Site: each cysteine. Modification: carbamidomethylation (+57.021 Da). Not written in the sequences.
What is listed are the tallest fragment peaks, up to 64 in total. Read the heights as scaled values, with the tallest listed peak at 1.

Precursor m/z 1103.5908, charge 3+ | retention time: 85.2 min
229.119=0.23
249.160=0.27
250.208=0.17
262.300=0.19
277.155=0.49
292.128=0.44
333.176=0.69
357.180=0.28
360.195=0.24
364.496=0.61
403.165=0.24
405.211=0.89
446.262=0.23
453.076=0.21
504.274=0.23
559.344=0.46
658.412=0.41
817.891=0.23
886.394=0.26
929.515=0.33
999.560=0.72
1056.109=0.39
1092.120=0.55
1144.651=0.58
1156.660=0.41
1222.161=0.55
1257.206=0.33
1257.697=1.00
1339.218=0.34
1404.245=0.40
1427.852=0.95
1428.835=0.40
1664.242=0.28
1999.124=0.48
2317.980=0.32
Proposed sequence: LYQVEYAMEAIGNAGSAIGILSKDGVVLIGEK
Reliability: 90%
Explained intensity: 53% | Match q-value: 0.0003 | From protein: Proteasome subunit alpha type-4-A (PAC1, O81148) | Position in protein: 18-49 | Protein's organism: Arabidopsis thaliana | Measured neutral mass: 3307.751 Da | Stretches of unproven order: L1-Y2, E5-Y6, A7-A10, G12-I18, G19-L21, S22-K23, D24-V26, G30-K32
Peak assignments:
229.119 → int. VE
249.160 → a2
277.155 → b2
292.128 → int. YQ
333.176 → y3
403.165 → int. AMEA
405.211 → b3
446.262 → y4
504.274 → b4
559.344 → y5
658.412 → y6
929.515 → y9
999.560 → y21^2+
1056.109 → y22^2+
1144.651 → y11
1257.206 → y26^2+
1427.852 → y14

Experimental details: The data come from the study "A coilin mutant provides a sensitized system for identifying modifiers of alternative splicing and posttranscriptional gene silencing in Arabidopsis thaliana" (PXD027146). The specimen is from Arabidopsis thaliana. Experimental condition: strain: Col-0; material: seedlings; time: 2 weeks old. Protein digestion was performed with trypsin. Instrument = Q Exactive; fragmentation = HCD.